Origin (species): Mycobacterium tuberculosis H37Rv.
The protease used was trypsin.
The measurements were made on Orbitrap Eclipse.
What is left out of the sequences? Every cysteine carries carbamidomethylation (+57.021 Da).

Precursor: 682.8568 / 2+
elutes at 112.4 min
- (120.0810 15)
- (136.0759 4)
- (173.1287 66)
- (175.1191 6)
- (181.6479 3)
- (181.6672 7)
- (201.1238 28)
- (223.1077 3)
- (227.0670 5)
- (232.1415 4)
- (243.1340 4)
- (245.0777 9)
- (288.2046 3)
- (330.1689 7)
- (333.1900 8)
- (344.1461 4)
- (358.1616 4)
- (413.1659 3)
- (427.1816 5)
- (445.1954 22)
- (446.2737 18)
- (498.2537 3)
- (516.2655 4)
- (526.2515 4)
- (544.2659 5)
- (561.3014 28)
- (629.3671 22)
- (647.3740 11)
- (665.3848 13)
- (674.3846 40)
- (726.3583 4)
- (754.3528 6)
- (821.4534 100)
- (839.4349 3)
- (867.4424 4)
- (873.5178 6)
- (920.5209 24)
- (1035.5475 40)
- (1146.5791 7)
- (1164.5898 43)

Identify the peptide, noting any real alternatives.
SLEDVFLDLTGR
Certainty: confident

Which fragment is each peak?
imm(F) = 120.0810, a2 = 173.1287, y1 = 175.1191, b2 = 201.1238, internal ED-H2O = 227.0670, y2 = 232.1415, internal LE = 243.1340, internal ED = 245.0777, b3 = 330.1689, y3 = 333.1900, internal EDV = 344.1461, internal LED = 358.1616, b4-H2O = 427.1816, b4 = 445.1954, y4 = 446.2737, a5 = 516.2655, b5-H2O = 526.2515, b5 = 544.2659, y5 = 561.3014, y6 = 674.3846, y7 = 821.4534, y8 = 920.5209, y9 = 1035.5475, y10-H2O = 1146.5791, y10 = 1164.5898

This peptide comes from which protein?
Probable unidentified antibiotic-transport ATP-binding protein ABC transporter (Rv1458c, O53149), residues 298 to 309.

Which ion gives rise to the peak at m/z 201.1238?
Peak m/z 201.1238 -> b2: the first 2 residues (SL), charge 1+.

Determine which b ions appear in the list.
b2, b3, b4 and b5.

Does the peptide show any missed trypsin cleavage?
Count: 0.